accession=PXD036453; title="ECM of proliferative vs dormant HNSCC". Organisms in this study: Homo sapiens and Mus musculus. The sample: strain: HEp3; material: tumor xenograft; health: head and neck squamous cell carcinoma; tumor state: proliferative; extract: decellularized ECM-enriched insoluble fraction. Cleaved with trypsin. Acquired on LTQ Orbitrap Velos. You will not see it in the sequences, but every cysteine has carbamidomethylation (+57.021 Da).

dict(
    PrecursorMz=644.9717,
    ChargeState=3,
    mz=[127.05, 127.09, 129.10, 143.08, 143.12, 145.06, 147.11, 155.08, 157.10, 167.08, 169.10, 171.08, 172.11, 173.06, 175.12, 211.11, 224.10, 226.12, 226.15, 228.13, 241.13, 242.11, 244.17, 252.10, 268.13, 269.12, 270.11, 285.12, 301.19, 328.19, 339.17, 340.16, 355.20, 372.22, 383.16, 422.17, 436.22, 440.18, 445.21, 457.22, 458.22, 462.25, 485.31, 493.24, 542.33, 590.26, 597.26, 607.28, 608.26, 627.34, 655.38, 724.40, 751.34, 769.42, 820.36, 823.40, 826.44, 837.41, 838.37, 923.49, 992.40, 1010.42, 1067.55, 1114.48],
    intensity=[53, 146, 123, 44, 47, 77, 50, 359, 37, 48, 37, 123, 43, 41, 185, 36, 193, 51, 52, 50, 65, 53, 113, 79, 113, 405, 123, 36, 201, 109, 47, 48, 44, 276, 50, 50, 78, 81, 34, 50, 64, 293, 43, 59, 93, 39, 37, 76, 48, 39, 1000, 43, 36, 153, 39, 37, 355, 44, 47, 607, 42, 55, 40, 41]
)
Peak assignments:
mz,ion
147.11,y1 +K
244.17,y2 +P
301.19,y3 +G
372.22,y4 +A
485.31,y5 +I
542.33,y6 +G
655.38,y7 +P[+15.9949]
328.19,y7(2+)
769.42,y8 +N
826.44,y9 +G
923.49,y10 +P
462.25,y10(2+)
1067.55,y12 +GS
173.06,b2 +DG
270.11,b3 +P
383.16,b4 +P[+15.9949]
440.18,b5 +G
608.26,b7 +PA
1010.42,b12
129.10,y1-18
226.15,y2-18
355.20,y4-17
823.40,y19-18(2+)
252.10,b3-18
422.17,b5-18
590.26,b7-18
992.40,b12-18
145.06,a2
242.11,a3
127.09,int GP-28
143.08,int P[+15.9949]G-28
155.08,int GP
169.10,int PA
171.08,int P[+15.9949]G
211.11,int PP[+15.9949]
226.12,int GPA
268.13,int GPP[+15.9949]
269.12,int PGN
285.12,int GNP[+15.9949]
339.17,int P[+15.9949]GPA
340.16,int PAGN
436.22,int PP[+15.9949]GPA
493.24,int PP[+15.9949]GPAG
Plausible peptides:
1. DGPP[+15.9949]GPAGNSGSPGNP[+15.9949]GIAGPK 90%
Mods: oxidation on P4 and oxidation on P16; Calculated mass: 1931.8973 Da; Mass error: -2.1 ppm; Intensity explained: 82%; Bonds covered: 16 of 21; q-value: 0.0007